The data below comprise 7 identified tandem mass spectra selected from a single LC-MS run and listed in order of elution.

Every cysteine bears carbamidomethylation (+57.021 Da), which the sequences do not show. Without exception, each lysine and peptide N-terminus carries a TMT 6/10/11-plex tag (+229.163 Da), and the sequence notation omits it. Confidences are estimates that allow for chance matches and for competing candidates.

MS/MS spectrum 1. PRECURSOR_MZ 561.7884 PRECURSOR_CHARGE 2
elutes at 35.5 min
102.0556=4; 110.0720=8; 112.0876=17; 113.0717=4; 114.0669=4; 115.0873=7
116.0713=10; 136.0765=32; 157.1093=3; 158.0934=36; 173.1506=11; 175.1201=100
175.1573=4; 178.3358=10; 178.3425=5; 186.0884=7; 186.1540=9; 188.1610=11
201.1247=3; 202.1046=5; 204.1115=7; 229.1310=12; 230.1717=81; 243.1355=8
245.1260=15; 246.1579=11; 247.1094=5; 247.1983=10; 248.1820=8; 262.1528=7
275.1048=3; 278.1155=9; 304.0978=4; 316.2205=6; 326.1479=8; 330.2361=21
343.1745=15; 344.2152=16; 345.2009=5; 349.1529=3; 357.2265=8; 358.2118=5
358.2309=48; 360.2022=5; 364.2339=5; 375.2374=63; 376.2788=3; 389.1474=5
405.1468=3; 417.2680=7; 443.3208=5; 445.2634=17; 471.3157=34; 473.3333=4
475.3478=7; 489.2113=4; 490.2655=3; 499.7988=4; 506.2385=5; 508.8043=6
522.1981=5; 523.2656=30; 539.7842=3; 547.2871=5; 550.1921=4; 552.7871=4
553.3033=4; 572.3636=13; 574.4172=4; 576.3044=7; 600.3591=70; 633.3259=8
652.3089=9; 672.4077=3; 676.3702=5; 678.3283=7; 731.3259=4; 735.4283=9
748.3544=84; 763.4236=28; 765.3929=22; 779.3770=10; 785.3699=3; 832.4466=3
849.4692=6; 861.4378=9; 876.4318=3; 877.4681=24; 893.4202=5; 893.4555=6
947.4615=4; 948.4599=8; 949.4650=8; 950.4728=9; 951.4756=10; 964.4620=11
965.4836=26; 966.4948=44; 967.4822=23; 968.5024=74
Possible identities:
1. NTMGDLSR, 90%
Bond coverage: 7 of 7
Order not fixed by the main ion series: none
Marked peaks: y1 at 175.1201, y2 at 262.1528, y3 at 375.2374, y4 at 490.2655, y5 at 547.2871, y6 at 678.3283, y7 at 779.3770, b1 at 344.2152, b2 at 445.2634, b3 at 576.3044, b4 at 633.3259, b5 at 748.3544, b6 at 861.4378, y1-H2O at 157.1093, y1-NH3 at 158.0934, y2-NH3 at 245.1260, y3-H2O at 357.2265, y3-NH3 at 358.2118, b5-NH3 at 731.3259, a1 at 316.2205, a2 at 417.2680, p-H2O++ at 552.7871, int MGD at 304.0978, int TMGD at 405.1468, imm(R-NH3) at 112.0876, whole tag at 230.1717
Probable co-eluting peptide: QLEYNAR/2 at m/z 561.81, with y2 at 246.1579, y3 at 360.2022, b2 at 471.3157, y4 at 523.2656, b3 at 600.3591, y5 at 652.3089, b4 at 763.4236, y6 at 765.3929, b5 at 877.4681

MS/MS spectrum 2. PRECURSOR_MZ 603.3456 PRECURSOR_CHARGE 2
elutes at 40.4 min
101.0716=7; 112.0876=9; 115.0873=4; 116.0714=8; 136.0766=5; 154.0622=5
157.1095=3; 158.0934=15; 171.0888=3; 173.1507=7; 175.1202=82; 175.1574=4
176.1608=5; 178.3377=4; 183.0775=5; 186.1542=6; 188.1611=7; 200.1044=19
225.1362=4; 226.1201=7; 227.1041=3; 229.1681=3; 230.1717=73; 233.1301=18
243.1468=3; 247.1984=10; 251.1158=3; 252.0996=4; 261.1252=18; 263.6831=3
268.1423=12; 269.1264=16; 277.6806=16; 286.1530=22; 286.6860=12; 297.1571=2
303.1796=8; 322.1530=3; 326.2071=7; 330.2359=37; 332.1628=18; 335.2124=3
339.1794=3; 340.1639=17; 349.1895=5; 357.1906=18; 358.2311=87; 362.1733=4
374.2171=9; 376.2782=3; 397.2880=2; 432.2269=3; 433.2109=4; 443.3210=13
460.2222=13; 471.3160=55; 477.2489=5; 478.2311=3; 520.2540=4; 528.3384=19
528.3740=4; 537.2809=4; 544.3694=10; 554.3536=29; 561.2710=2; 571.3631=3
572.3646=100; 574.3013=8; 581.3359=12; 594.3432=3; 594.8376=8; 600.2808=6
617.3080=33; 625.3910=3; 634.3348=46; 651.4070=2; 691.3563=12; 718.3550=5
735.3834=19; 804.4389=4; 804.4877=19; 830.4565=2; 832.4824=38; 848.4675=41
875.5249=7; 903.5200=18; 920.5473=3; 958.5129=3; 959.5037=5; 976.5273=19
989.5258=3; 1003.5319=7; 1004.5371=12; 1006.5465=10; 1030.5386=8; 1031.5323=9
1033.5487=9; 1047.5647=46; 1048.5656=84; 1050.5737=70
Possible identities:
1. QLTPYAQR, 99%
Bond coverage: 7 of 7
Organism: Homo sapiens
Order not fixed by the main ion series: none
Marked peaks: y1 at 175.1202, y2 at 303.1796, y3 at 374.2171, y4 at 537.2809, y5 at 634.3348, y6 at 735.3834, y7 at 848.4675, b1 at 358.2311, b2 at 471.3160, b3 at 572.3646, b5 at 832.4824, b6 at 903.5200, y1-H2O at 157.1095, y1-NH3 at 158.0934, y2-NH3 at 286.1530, y3-NH3 at 357.1906, y4-NH3 at 520.2540, y5-NH3 at 617.3080, y6-NH3 at 718.3550, y7-H2O at 830.4565, b3-H2O at 554.3536, b4-H2O at 651.4070, a1 at 330.2359, a2 at 443.3210, a3 at 544.3694, a5 at 804.4877, a6 at 875.5249, p-H2O++ at 594.3432, p-NH3++ at 594.8376, int AQ at 200.1044, int PY-CO at 233.1301, int PY at 261.1252, int PYA at 332.1628, int TPY at 362.1733, int TPYA at 433.2109, int PYAQ at 460.2222, imm(Q) at 101.0716, imm(R-NH3) at 112.0876, imm(Y) at 136.0766, whole tag at 230.1717

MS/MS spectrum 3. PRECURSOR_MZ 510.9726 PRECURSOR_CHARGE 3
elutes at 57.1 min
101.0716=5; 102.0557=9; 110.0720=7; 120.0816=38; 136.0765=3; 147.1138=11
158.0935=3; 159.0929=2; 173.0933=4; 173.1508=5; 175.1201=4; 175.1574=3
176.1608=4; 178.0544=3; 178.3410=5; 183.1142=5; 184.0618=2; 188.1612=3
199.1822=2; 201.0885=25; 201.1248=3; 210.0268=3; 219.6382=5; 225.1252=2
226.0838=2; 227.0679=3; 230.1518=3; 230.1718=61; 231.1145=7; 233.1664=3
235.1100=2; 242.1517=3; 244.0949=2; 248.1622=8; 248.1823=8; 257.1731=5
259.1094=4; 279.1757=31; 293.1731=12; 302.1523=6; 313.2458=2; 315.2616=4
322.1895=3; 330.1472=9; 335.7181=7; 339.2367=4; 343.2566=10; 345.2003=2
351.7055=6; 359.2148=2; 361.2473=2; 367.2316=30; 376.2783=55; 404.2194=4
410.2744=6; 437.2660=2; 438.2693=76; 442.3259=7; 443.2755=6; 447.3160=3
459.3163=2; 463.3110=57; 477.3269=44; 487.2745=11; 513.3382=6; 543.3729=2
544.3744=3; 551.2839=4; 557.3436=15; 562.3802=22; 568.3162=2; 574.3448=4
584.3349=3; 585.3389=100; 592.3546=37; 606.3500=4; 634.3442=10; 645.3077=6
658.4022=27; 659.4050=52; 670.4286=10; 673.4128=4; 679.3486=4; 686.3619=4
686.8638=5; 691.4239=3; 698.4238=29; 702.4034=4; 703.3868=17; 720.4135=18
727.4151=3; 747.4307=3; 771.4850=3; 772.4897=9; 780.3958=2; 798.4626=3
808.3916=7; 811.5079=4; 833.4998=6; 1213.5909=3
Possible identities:
1. HAFILQDTK, 99%
Bond coverage: 8 of 8
Organism: Homo sapiens
Order not fixed by the main ion series: none
Marked peaks: y1 at 376.2783, y2 at 477.3269, y3 at 592.3546, y4 at 720.4135, y5 at 833.4998, b1 at 367.2316, b2 at 438.2693, b2++ at 219.6382, b3 at 585.3389, b3++ at 293.1731, b4 at 698.4238, b5 at 811.5079, y2-H2O at 459.3163, y3-H2O at 574.3448, y4-H2O at 702.4034, y4-NH3 at 703.3868, y4-H2O++ at 351.7055, a1 at 339.2367, a2 at 410.2744, a3 at 557.3436, a4 at 670.4286, int LQ at 242.1517, int QD at 244.0949, imm(Q) at 101.0716, imm(H) at 110.0720, imm(F) at 120.0816, whole tag at 230.1718

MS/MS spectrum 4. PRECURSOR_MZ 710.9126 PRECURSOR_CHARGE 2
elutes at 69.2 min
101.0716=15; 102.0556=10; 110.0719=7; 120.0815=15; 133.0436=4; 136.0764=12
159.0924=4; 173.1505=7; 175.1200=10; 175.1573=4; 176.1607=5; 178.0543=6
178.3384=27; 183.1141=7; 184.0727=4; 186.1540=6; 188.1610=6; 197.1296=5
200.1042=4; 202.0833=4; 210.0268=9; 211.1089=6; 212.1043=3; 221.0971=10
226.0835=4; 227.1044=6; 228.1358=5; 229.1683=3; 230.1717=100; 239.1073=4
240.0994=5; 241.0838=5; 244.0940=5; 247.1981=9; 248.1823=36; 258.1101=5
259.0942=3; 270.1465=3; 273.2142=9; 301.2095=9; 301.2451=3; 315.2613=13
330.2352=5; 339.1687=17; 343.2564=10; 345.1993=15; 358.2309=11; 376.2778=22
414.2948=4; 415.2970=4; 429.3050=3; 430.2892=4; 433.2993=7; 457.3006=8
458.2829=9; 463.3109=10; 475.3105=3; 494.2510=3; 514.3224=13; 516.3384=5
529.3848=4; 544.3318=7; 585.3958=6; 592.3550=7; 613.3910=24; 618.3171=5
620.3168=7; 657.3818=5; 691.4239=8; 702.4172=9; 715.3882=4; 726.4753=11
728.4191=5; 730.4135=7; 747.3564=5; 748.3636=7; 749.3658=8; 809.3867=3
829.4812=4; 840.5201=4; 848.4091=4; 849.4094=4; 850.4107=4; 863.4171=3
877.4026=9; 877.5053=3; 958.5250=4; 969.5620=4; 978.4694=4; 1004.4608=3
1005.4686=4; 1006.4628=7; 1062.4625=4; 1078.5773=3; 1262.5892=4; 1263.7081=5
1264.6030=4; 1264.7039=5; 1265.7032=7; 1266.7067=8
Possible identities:
1. INSWVESK, 90%
Bond coverage: 7 of 7
Organism: Homo sapiens
Order not fixed by the main ion series: none
Marked peaks: y1 at 376.2778, y2 at 463.3109, y3 at 592.3550, y4 at 691.4239, y5 at 877.5053, y7 at 1078.5773, b1 at 343.2564, b2 at 457.3006, b3 at 544.3318, b4 at 730.4135, b5 at 829.4812, b6 at 958.5250, a1 at 315.2613, a2 at 429.3050, a3 at 516.3384, a4 at 702.4172, imm(E) at 102.0556, imm(W) at 159.0924, whole tag at 230.1717

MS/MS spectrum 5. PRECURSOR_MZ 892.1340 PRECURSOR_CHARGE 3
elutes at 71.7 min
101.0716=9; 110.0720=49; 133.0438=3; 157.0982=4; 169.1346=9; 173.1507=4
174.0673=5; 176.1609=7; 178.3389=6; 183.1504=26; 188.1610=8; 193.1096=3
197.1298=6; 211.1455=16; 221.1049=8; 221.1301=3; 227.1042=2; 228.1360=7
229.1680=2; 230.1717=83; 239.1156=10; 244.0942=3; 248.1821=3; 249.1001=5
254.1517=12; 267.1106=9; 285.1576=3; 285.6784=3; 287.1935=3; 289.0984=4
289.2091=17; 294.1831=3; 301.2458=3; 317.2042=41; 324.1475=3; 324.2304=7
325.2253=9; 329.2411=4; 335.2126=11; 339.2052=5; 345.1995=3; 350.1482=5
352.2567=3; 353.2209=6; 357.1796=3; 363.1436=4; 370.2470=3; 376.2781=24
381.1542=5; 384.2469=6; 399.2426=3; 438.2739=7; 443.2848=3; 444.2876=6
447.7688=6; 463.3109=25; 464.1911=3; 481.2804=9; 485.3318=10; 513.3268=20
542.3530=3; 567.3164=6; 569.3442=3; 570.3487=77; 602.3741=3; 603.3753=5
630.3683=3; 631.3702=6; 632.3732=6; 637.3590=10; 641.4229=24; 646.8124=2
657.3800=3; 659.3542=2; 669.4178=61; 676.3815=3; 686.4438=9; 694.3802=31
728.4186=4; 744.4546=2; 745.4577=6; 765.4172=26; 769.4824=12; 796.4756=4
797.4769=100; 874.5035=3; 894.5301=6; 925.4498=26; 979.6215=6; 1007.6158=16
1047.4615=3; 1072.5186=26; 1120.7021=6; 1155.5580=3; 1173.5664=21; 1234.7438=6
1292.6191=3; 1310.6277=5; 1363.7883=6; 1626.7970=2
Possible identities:
1. SPVGVQPILNEHTFCVGM[Oxidation]SK, 90%
Bond coverage: 12 of 19
Organism: Homo sapiens
Order not fixed by the main ion series: P2-V3, H12-M18
Marked peaks: y1 at 376.2781, y2 at 463.3109, b1 at 317.2042, b3 at 513.3268, b4 at 570.3487, b5 at 669.4178, b6 at 797.4769, b7 at 894.5301, b8 at 1007.6158, b9 at 1120.7021, b10 at 1234.7438, b11 at 1363.7883, a1 at 289.2091, a3 at 485.3318, a4 at 542.3530, a5 at 641.4229, a6 at 769.4824, a8 at 979.6215, int VG at 157.0982, int PV-CO at 169.1346, int PI-CO at 183.1504, int PV at 197.1298, int PI at 211.1455, int HT-H2O at 221.1049, int VQ at 228.1360, int HT at 239.1156, int NE at 244.0942, int EH-H2O at 249.1001, int PVG at 254.1517, int EH at 267.1106, int GVQ at 285.1576, int PIL at 324.2304, int QPI at 339.2052, int PVGV at 353.2209, int LNE at 357.1796, int NEH-H2O at 363.1436, int NEH at 381.1542, int VQPI at 438.2739, int PVGVQ at 481.2804, int PILNE at 567.3164, imm(Q) at 101.0716, imm(H) at 110.0720, imm(C(cam)) at 133.0438, whole tag at 230.1717

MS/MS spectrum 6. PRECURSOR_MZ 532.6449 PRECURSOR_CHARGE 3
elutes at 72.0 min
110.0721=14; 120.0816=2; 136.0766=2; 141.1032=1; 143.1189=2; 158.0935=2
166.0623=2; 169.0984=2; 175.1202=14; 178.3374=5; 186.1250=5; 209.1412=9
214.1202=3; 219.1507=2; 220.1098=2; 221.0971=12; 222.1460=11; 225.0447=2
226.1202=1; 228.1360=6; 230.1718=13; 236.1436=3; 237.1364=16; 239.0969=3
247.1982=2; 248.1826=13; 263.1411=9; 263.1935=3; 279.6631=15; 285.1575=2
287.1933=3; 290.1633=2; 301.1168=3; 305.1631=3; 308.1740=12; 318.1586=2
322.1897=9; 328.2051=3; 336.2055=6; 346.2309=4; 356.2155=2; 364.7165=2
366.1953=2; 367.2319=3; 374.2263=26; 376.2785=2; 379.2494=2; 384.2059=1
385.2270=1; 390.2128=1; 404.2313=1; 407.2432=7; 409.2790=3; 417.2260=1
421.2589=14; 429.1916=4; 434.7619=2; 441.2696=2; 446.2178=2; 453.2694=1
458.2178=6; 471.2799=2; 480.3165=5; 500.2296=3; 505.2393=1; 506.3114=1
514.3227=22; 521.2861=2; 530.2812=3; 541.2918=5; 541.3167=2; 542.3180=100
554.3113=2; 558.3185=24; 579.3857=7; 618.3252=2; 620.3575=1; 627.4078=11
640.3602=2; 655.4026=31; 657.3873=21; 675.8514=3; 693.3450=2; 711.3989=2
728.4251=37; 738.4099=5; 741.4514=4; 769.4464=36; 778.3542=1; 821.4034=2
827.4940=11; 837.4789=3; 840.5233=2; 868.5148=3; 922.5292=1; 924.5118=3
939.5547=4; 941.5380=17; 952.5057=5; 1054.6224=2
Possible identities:
1. GSPAINVAVHVFR, 99%
Bond coverage: 12 of 12
Organism: Homo sapiens
Order not fixed by the main ion series: none
Marked peaks: y1 at 175.1202, y2 at 322.1897, y3 at 421.2589, y4 at 558.3185, y4++ at 279.6631, y5 at 657.3873, y6 at 728.4251, y6++ at 364.7165, y7 at 827.4940, y8 at 941.5380, y9 at 1054.6224, b1 at 287.1933, b2 at 374.2263, b3 at 471.2799, b4 at 542.3180, b5 at 655.4026, b6 at 769.4464, b7 at 868.5148, b8 at 939.5547, y1-NH3 at 158.0935, y2-NH3 at 305.1631, y3-NH3 at 404.2313, y4-NH3 at 541.2918, y5-NH3 at 640.3602, y6-NH3 at 711.3989, y8-NH3 at 924.5118, b2-H2O at 356.2155, b3-H2O at 453.2694, b8-NH3 at 922.5292, a2 at 346.2309, a4 at 514.3227, a5 at 627.4078, a6 at 741.4514, a7 at 840.5233, int PA-CO at 141.1032, int PA at 169.0984, int NV-CO at 186.1250, int VH-CO at 209.1412, int NV at 214.1202, int IN at 228.1360, int VH at 237.1364, int NVA at 285.1575, int AVH at 308.1740, int VHV at 336.2055, int HVF at 384.2059, int VAVH at 407.2432, imm(H) at 110.0721, imm(F) at 120.0816, whole tag at 230.1718

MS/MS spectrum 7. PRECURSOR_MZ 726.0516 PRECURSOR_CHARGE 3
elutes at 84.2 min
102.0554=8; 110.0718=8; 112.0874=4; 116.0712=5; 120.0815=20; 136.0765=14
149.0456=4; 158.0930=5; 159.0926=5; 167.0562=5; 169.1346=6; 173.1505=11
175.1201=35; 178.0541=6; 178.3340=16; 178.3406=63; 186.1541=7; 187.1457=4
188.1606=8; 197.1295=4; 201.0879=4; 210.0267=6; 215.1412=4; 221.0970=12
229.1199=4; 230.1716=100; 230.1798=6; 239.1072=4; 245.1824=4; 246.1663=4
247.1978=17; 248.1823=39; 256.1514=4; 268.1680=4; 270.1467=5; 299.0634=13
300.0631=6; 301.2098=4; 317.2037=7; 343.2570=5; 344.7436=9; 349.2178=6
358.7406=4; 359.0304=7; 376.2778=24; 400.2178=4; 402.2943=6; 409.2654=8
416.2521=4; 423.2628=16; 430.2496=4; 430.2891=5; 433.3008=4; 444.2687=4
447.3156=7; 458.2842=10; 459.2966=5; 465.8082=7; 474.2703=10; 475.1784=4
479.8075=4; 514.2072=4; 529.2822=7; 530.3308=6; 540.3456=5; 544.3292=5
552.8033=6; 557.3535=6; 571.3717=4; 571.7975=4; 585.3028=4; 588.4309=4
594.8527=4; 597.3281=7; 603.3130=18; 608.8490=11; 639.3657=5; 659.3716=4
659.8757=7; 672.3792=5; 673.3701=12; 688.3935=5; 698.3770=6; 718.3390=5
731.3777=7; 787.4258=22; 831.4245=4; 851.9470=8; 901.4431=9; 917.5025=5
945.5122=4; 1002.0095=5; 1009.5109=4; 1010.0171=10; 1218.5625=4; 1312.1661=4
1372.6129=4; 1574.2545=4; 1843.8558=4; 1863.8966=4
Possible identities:
1. KEELEEELDEAVER, 99%
Bond coverage: 10 of 13
Organism: Homo sapiens
Order not fixed by the main ion series: K1-E2, A11-E13
Marked peaks: y1 at 175.1201, y4 at 474.2703, y5 at 603.3130, y6 at 718.3390, y7 at 831.4245, y10 at 1218.5625, b2++ at 358.7406, b3++ at 423.2628, b4++ at 479.8075, b5++ at 544.3292, b6++ at 608.8490, b7++ at 673.3701, b9++ at 787.4258, b10++ at 851.9470, y1-NH3 at 158.0930, y5-H2O at 585.3028, imm(E) at 102.0554, imm(R-NH3) at 112.0874, whole tag at 230.1716

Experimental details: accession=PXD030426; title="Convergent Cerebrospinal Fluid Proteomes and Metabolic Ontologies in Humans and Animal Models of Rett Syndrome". Species listed for the study: Homo sapiens and Rattus norvegicus. Proteins were cut into peptides with trypsin. Fragmentation: HCD; instrument: Orbitrap Fusion Lumos.